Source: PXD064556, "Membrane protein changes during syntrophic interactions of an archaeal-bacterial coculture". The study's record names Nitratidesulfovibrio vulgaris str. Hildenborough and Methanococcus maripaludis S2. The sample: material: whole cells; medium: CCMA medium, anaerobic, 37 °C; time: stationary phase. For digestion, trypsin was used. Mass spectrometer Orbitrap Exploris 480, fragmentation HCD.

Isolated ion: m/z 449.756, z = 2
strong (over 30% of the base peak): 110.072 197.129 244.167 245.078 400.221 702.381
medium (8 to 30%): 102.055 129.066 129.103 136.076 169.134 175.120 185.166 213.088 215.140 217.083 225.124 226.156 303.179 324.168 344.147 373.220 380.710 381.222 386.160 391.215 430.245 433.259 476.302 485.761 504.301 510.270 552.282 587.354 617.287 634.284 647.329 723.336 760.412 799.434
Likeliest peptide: VPDTLTPR
Probability: 99%
Chemical formula: C39H67N11O13; Calculated monoisotopic mass: 897.4920 Da; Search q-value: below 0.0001; Protein match: DnaJ protein, putative (DVU_1876, Q72AW4); Observed mass: 897.497 Da; Residues whose order the peaks leave open: T4-L5, T6-P7
Labelled peaks: {"175.12": "y1+", "373.22": "y3+", "587.35": "y5+", "702.38": "y6+", "799.43": "y7+", "400.22": "y7++", "197.13": "b2+", "391.22": "y7-H2O++", "169.13": "a2+"}